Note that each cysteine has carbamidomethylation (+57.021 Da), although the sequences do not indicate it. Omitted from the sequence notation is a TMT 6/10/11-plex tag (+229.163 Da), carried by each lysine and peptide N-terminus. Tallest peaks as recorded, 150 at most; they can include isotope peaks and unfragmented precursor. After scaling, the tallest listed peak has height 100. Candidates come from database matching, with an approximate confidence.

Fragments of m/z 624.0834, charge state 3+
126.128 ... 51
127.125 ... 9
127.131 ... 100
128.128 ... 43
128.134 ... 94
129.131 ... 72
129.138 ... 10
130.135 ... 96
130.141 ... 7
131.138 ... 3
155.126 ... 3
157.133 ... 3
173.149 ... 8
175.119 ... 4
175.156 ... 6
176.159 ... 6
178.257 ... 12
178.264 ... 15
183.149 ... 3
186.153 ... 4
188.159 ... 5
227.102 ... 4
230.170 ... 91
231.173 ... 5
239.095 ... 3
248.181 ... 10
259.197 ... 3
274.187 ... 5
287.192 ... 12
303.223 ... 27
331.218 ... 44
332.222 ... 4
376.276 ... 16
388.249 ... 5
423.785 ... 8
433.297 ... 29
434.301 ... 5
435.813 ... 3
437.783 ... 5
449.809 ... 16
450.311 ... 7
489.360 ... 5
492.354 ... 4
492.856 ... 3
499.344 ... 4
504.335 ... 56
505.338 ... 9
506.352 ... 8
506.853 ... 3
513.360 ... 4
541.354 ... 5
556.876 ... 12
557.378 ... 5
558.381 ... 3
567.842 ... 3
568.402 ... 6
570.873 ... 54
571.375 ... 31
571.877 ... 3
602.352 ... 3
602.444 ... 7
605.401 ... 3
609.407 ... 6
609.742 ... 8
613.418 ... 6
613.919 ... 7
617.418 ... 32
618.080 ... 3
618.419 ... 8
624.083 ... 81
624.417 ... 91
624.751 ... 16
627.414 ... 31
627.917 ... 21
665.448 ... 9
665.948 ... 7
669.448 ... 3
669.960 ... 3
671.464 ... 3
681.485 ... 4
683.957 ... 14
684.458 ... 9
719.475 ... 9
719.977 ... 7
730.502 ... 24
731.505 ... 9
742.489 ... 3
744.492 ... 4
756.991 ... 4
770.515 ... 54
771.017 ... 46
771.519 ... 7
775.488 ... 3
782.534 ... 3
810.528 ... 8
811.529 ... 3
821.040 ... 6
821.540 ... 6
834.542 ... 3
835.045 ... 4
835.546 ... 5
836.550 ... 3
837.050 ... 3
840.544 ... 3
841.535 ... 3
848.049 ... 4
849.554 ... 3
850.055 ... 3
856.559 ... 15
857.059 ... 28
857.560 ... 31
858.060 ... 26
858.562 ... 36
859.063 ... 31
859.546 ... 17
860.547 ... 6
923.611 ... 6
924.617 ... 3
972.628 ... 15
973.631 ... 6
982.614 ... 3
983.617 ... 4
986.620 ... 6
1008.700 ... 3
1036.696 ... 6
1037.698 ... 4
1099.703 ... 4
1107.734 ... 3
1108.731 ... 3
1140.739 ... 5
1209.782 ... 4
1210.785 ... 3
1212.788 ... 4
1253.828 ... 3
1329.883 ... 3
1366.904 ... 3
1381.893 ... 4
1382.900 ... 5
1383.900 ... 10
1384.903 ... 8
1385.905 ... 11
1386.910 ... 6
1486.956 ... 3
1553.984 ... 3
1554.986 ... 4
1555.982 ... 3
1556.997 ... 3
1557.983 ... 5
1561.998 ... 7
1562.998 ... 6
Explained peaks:
- y1, 376.276
- y2, 433.297
- y3, 504.335
- y4, 617.418
- y5, 730.502
- y6, 859.546
- y7, 972.628
- y8, 1329.883
- y8^2, 665.448
- y10^2, 770.515
- b1, 331.218
- b3, 541.354
- b4^2, 449.809
- b5^2, 506.352
- b6, 1140.739
- b6^2, 570.873
- b7, 1253.828
- b7^2, 627.414
- b8, 1366.904
- b8^2, 683.957
- b9^2, 719.475
- y6-H2O, 841.535
- a1, 303.223
- a3, 513.360
- prec-H2O^3, 618.080
- prec^3, 624.083
- int(PIK), 568.402
- int(PIKL), 681.485
- int(PIKLE), 810.528
- int(PIKLEL), 923.611
- intact tag, 230.170
- reporter, 126.128
- reporter, 127.125
- reporter, 127.131
- reporter, 128.128
- reporter, 128.134
- reporter, 129.131
- reporter, 129.138
- reporter, 130.135
- reporter, 130.141
- reporter, 131.138
- intact tag iso1, 231.173
- b1 iso1, 332.222
- y2 iso1, 434.301
- b4^2 iso1, 450.311
- y3 iso1, 505.338
- b5^2 iso1, 506.853
- b6^2 iso1, 571.375
- b6^2 iso2, 571.877
- y4 iso1, 618.419
- prec^3 iso1, 624.417
- prec^3 iso2, 624.751
- b7^2 iso1, 627.917
- y8^2 iso1, 665.948
- b8^2 iso1, 684.458
- b9^2 iso1, 719.977
- y5 iso1, 731.505
- y10^2 iso1, 771.017
- y10^2 iso2, 771.519
- int(PIKLE) iso1, 811.529
- y6 iso1, 860.547
- int(PIKLEL) iso1, 924.617
- y7 iso1, 973.631
Peptide: TPIKLELIAGK, 0.99
Mods: only the fixed ones
Elemental formula: C79[13C]12H159N16[15N]3O21
Neutral mass: 1869.228 Da

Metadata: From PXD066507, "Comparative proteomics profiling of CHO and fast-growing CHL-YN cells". The sample originates from Cricetulus griseus. Sample conditions: tmt channels: CHO-K1-IgG cells, CHL-YN-IgG cells, lung tissue (triplicates); fraction: 23. Proteins were cut into peptides with trypsin. Acquired on Orbitrap Fusion Lumos with HCD.